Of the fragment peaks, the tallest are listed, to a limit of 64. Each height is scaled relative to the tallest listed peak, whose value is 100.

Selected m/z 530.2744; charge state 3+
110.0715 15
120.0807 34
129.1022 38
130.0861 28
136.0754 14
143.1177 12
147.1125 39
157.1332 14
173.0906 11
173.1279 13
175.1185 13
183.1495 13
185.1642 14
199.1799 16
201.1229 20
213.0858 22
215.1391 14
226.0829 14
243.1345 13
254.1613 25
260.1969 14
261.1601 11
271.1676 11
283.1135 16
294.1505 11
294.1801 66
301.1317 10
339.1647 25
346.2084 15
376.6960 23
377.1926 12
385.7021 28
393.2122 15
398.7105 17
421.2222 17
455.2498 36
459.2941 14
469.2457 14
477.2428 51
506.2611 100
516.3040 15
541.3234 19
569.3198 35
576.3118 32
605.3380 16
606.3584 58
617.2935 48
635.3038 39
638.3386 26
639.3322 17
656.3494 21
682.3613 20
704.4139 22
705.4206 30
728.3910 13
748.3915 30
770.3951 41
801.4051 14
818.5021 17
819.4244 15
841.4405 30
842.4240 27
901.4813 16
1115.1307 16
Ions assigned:
  147.1125 y1 +K
  294.1801 y2 +F
  506.2611 y4 +PD
  635.3038 y5 +E
  748.3915 y6 +L
  819.4244 y7 +A
  254.1613 b2 +PR
  569.3198 b5 +PAF
  656.3494 b6 +S
  770.3951 b7 +N
  385.7021 b7²⁺
  841.4405 b8 +A
  421.2222 b8²⁺
  129.1022 y1-H2O
  130.0861 y1-NH3
  617.2935 y5-H2O
  801.4051 y7-H2O
  638.3386 b6-H2O
  639.3322 b6-NH3
  376.6960 b7-H2O²⁺
  377.1926 b7-NH3²⁺
  469.2457 b9-NH3²⁺
  541.3234 a5
  213.0858 internal-PD
  215.1391 internal-LE-CO
  243.1345 internal-LE
  120.0807 immonium F
Best hit: PRPAFSNALEPDFK
Assignment confidence: high, 99%
Mods: none; Formula: C73H109N19O21; Calculated monoisotopic mass: 1587.8045 Da; Precursor mass error: -2.0 ppm; Matched intensity: 54%; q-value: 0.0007; Neutral mass: 1587.801 Da; Order taken from the database: P1-R2, P3-F5, P11-D12

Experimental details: Organism(s): Mus musculus. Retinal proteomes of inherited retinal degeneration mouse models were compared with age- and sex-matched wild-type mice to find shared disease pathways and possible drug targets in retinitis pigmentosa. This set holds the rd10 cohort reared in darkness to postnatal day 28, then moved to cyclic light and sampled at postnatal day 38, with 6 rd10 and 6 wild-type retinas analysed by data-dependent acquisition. Recorded for this sample: material: retina; genotype: Pde6b rd10 homozygous; health: retinitis pigmentosa model; time: postnatal day 38; setting: dark rearing to postnatal day 28, then cyclic light rearing for 9 days; sex: male. Proteolytic enzyme: trypsin. Acquisition details: instrument Q Exactive, fragmentation HCD.